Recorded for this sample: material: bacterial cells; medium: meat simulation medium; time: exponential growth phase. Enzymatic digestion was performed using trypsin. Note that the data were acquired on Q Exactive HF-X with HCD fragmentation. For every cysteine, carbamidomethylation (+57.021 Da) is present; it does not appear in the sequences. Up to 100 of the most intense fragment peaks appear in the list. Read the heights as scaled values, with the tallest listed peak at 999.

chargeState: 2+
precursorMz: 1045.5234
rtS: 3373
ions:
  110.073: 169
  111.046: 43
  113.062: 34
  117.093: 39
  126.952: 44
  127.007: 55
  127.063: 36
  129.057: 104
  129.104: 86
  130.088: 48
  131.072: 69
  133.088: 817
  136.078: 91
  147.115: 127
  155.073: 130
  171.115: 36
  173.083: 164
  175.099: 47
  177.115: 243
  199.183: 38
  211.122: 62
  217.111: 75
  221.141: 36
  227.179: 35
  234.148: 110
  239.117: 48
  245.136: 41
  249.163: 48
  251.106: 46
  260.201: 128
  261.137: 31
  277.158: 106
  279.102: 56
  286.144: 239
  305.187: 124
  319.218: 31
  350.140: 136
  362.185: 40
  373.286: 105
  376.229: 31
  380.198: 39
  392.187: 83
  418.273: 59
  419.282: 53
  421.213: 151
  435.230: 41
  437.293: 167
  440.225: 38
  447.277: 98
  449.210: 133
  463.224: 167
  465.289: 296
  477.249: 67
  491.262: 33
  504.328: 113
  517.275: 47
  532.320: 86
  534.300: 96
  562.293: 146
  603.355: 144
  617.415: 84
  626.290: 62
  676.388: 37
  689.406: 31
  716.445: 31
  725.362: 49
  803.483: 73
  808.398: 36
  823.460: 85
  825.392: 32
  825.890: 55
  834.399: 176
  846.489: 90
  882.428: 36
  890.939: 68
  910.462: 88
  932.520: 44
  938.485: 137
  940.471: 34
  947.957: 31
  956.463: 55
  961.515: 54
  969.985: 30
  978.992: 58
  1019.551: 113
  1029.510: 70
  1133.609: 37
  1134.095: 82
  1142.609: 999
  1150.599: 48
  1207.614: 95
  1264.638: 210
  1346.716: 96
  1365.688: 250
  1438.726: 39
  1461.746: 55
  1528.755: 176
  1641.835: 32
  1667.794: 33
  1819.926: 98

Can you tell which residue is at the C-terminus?
Lysine, written K.

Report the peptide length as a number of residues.
20 amino acid residues.

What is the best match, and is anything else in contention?
VADYLYTGGMSESIANLASK
Assignment confidence: 0.99

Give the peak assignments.
1365.688  y14
286.144  b3
1264.638  y13
1528.755  y15
463.224  internal ADYL
421.213  a4
562.293  b5
603.355  y6
350.140  internal ADY
449.210  b4
147.115  y1
305.187  y3
1019.551  y10
234.148  y2
534.300  a5
1207.614  y12
136.078  imm Y
129.104  y1-H2O
532.320  y5
392.187  internal DYL
418.273  y4
725.362  b6
130.088  y1-NH3
1150.599  y11
932.520  y9
435.230  internal LYTG
440.225  internal YLY
171.115  b2
808.398  b7-H2O
1641.835  y16
716.445  y7

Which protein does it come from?
ABC transporter permease (BTBSAS_90115, A0A1D2KYL0, Brochothrix thermosphacta), residues 190 to 209.

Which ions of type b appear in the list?
b2, b3, b4, b5 and b6.